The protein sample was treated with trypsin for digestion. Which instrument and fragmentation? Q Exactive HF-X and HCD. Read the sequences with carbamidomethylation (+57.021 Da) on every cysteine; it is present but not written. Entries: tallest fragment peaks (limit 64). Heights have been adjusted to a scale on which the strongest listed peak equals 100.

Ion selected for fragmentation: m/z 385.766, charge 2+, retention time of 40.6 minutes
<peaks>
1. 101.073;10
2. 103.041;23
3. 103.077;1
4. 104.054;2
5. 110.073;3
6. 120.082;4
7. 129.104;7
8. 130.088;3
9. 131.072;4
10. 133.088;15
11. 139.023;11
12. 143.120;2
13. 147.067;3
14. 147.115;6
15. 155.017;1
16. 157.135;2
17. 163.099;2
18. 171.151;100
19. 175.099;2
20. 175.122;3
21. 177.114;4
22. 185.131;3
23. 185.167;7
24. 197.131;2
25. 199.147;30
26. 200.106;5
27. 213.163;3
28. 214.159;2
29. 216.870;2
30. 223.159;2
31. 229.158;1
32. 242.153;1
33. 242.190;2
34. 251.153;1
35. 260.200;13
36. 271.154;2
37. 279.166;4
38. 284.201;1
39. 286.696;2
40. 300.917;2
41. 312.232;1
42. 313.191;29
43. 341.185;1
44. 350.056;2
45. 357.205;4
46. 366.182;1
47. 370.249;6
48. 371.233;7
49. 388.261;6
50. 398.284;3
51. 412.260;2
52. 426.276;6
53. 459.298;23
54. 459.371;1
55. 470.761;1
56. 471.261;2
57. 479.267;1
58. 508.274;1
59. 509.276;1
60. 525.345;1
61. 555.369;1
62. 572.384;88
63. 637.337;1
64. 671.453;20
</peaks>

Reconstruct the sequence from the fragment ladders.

At charge 2+, a precursor m/z of 385.766 gives a neutral mass of 769.517 Da.

For the y series, read from the C-terminus and start from water plus a proton (19.018):
y1 147.115: +128.097 = K
y2 260.200: +113.085 = L/I
y3 388.261: +128.061 = Q
y4 459.298: +71.037 = A
y5 572.384: +113.086 = L/I
y6 671.453: +99.069 = V
From the last y ion to the whole peptide (MH+): 99.07 = V

Here is the b series, read from the N-terminus and starting from a proton (1.007):
b2 199.147: +198.140 = perhaps V + V
b3 312.232: +113.085 = L/I

The matched peptide is VVLAQLK, calculated mass 769.506 Da. These steps cannot tell L from I.

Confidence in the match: 0.99
Peak labels: 171.15 is a2 | 572.38 is y5 | 199.15 is b2 | 313.19 is internal LAQ | 459.30 is y4 | 671.45 is y6 | 260.20 is y2 | 101.07 is imm Q | 371.23 is y3-NH3 | 185.17 is internal VL-CO | 129.10 is y1-H2O | 388.26 is y3 | 426.28 is internal LAQL | 147.12 is y1 | 370.25 is y3-H2O | 200.11 is internal AQ | 185.13 is internal LA | 130.09 is y1-NH3 | 213.16 is internal VL | 242.19 is y2-H2O | 412.26 is internal VLAQ | 286.70 is y5++ | 214.16 is internal QL-CO | 157.14 is internal LA-CO | 242.15 is internal QL | 284.20 is internal VLA | 312.23 is b3